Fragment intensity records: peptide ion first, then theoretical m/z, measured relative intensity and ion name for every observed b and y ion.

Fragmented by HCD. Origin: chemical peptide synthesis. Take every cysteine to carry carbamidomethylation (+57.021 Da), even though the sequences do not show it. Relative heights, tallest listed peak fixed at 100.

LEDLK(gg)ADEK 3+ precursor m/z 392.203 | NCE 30
147.113;30 "y1"
243.134;41 "b2"
276.155;77 "y2"
352.682;3 "y5(2+)"
358.161;42 "b3"
391.182;27 "y3"
409.224;8 "y6(2+)"
462.219;100 "y4"
466.738;2 "y7(2+)"
471.245;15 "b4"
704.357;25 "y5"
817.441;5 "y6"
932.468;2 "y7"

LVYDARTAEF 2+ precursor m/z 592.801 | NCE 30
166.086;17 "y1"
213.160;48 "b2"
295.129;1 "y2"
376.223;1 "b3"
486.725;3 "y8(2+)"
623.315;4 "y5"
694.352;37 "y6"
718.388;2 "b6"
809.379;23 "y7"
890.473;4 "b8"
972.442;100 "y8"
1019.516;7 "b9"
1071.510;8 "y9"

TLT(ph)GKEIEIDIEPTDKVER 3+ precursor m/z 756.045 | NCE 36
175.119;13 "y1"
215.139;14 "b2"
304.162;4 "y2"
374.203;2 "y6(2+)"
403.230;6 "y3"
422.730;28 "y7(2+)"
487.251;5 "y8(2+)"
531.325;21 "y4"
590.779;4 "b10(2+)"
601.307;4 "y10(2+)"
646.352;13 "y5"
710.312;4 "b6"
747.400;16 "y6"
823.396;2 "b7"
843.433;2 "y14(2+)"
844.452;100 "y7"
952.439;6 "b8"
973.495;22 "y8"
1086.579;10 "y9"
1180.550;9 "b10"
1201.606;14 "y10"
1314.690;5 "y11"

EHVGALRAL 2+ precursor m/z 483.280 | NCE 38
132.102;7 "y1"
203.139;1 "y2"
267.109;66 "b2"
359.240;4 "y3"
366.177;11 "b3"
418.759;7 "y8(2+)"
472.324;5 "y4"
543.361;6 "y5"
600.383;100 "y6"
699.451;90 "y7"
836.510;1 "y8"

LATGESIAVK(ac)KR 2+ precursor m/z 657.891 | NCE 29
175.119;11 "y1"
185.128;25 "b2"
286.176;8 "b3"
303.214;6 "y2"
343.198;2 "b4"
378.758;2 "y6(2+)"
422.274;11 "y7(2+)"
472.240;5 "b5"
473.319;20 "y3"
486.795;6 "y8(2+)"
515.306;20 "y9(2+)"
559.272;5 "b6"
565.830;100 "y10(2+)"
570.835;2 "b11(2+)"
572.388;25 "y4"
601.349;38 "y11(2+)"
643.425;67 "y5"
672.356;2 "b7"
743.393;2 "b8"
756.509;27 "y6"
842.462;2 "b9"
843.541;55 "y7"
972.584;13 "y8"
1029.605;32 "y9"
1130.653;29 "y10"
1201.690;4 "y11"

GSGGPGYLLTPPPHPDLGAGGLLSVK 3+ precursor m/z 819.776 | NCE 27
259.104;2 "b4"
333.213;1 "y3"
413.178;2 "b6"
563.827;3 "y12(2+)"
576.241;6 "b7"
680.883;4 "y14(2+)"
689.325;5 "b8"
729.409;15 "y15(2+)"
777.936;100 "y16(2+)"
801.483;2 "y9"
802.409;4 "b9"
828.459;32 "y17(2+)"
885.001;14 "y18(2+)"
903.457;7 "b10"
914.567;2 "y10"
941.543;22 "y19(2+)"
1023.075;4 "y20(2+)"
1051.586;2 "y21(2+)"
1100.112;3 "y22(2+)"
1126.647;7 "y12"
1360.758;2 "y14"
1457.811;2 "y15"
1554.864;1 "y16"

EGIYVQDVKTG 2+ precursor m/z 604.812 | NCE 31
177.087;45 "y2"
187.071;83 "b2"
300.155;80 "b3"
305.182;100 "y3"
324.172;5 "y6(2+)"
373.706;9 "y7(2+)"
404.250;42 "y4"
455.237;13 "y8(2+)"
463.219;20 "b4"
511.779;3 "y9(2+)"
519.277;48 "y5"
562.287;9 "b5"
647.336;94 "y6"
690.346;2 "b6"
746.404;77 "y7"
805.373;4 "b7"
904.441;3 "b8"
909.468;79 "y8"
1022.552;4 "y9"
1079.573;4 "y10"

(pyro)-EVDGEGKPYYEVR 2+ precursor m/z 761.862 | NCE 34
175.119;9 "y1"
211.108;7 "b2"
274.187;18 "y2"
326.135;6 "b3"
383.156;10 "b4"
403.230;4 "y3"
413.708;5 "y6(2+)"
477.756;2 "y7(2+)"
506.267;2 "y8(2+)"
512.199;3 "b5"
566.293;6 "y4"
569.220;1 "b6"
599.299;5 "y10(2+)"
656.812;5 "y11(2+)"
729.357;6 "y5"
794.368;1 "b8"
826.409;100 "y6"
954.504;4 "y7"
1011.526;13 "y8"
1140.568;1 "y9"
1197.590;1 "y10"
1312.617;1 "y11"

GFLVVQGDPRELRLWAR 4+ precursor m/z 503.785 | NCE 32
175.119;3 "y1"
205.097;21 "b2"
273.163;3 "y4(2+)"
318.181;17 "b3"
399.572;100 "y9(3+)"
407.756;29 "y6(2+)"
417.250;4 "b4"
456.921;2 "y11(3+)"
499.608;14 "y12(3+)"
532.630;77 "y13(3+)"
545.319;2 "y4"
565.653;84 "y14(3+)"
598.854;26 "y9(2+)"
603.348;68 "y15(3+)"
684.878;2 "y11(2+)"
748.908;3 "y12(2+)"
798.442;4 "y13(2+)"

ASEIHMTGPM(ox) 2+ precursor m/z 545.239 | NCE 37
159.076;15 "b2"
166.053;46 "y1"
263.106;100 "y2"
288.119;14 "b3"
320.127;39 "y3"
401.203;3 "b4"
421.175;14 "y4"
538.262;33 "b5"
552.216;4 "y5"
669.302;22 "b6"
689.275;9 "y6"
770.350;8 "b7"
802.359;6 "y7"
827.372;35 "b8"
931.401;4 "y8"
1018.433;3 "y9"